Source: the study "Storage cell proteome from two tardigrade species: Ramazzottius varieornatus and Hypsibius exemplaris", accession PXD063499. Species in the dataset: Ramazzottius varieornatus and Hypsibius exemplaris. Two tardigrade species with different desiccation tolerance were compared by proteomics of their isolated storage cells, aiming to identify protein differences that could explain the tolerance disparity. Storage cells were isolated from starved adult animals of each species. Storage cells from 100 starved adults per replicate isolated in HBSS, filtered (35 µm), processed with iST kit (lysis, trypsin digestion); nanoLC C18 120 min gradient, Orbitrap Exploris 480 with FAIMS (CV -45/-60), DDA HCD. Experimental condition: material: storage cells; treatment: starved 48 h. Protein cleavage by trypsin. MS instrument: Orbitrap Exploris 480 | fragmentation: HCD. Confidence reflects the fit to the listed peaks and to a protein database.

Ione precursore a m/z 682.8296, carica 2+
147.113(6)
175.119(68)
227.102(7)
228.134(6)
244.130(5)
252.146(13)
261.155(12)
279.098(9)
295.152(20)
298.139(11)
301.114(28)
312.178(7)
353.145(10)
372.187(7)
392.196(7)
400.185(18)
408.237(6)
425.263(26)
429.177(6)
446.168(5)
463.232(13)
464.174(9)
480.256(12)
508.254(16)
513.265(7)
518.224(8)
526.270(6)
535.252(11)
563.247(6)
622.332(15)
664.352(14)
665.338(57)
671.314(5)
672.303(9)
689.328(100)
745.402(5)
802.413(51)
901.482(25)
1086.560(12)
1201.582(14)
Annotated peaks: 147.113 = y1 | 227.102 = internal-PE | 228.134 = internal-QV | 244.130 = y2-NH3 | 261.155 = y2 | 279.098 = b2 | 298.139 = internal-PEA | 301.114 = internal-N(+0.98)GQ | 392.196 = y3 | 400.185 = internal-N(+0.98)GQV | 429.177 = internal-PEAM | 446.168 = b4-H2O | 463.232 = y4 | 464.174 = b4 | 535.252 = a5 | 563.247 = b5 | 671.314 = y6-H2O | 672.303 = y6-NH3 | 689.328 = y6 | 802.413 = y7 | 901.482 = y8 | 1086.560 = y10 | 1201.582 = y11
Possible identities:
* YN(+0.98)GQVLPEAMNK	confident
Modified residues: deamidation on N2; Explained intensity: 56%; From protein: Vitellogenin (RvY_01073-1, A0A1D1UL42); Location: 1652-1663; Protein's organism: Ramazzottius varieornatus; Measured neutral mass: 1363.645 Da; Order taken from the database: G3-Q4, P7-E8